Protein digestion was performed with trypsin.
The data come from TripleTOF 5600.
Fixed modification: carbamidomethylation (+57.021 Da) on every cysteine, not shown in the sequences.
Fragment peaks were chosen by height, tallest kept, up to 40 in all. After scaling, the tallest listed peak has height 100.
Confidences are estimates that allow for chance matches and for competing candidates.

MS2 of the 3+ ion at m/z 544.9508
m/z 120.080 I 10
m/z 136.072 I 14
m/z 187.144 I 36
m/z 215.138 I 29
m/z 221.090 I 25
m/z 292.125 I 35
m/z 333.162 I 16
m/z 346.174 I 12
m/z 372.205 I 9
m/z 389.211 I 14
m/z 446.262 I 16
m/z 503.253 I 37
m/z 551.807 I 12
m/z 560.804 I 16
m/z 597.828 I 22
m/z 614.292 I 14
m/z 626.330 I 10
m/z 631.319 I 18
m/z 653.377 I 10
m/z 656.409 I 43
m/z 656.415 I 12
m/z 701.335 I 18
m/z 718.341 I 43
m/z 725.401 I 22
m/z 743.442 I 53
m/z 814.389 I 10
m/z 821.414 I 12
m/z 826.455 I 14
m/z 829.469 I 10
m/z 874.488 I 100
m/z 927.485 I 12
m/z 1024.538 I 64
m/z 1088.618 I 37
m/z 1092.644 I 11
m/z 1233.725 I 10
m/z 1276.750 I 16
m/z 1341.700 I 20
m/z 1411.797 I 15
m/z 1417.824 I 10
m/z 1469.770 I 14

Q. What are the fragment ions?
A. 626.330 = y6, 725.401 = y7, 826.455 = y8, 927.485 = y9, 1024.538 = y10, 597.828 = y12²⁺, 1341.700 = y13, 1469.770 = y15, 221.090 = b2, 292.125 = b3, 560.804 = y11-NH3²⁺, 120.080 = imm. F

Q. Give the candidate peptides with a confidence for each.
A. {"YGAFGLPTTVAHVDGK": 0.99}

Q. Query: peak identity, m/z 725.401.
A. The ion observed at m/z 725.401 is y7. It represents the last 7 residues (VAHVDGK), charge 1+.

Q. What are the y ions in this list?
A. y6, y7, y8, y9, y10, y12, y13 and y15.

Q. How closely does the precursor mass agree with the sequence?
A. A theoretical m/z of 544.9509 puts the error at -0.1 ppm.

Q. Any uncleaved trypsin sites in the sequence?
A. Missed cleavages: none.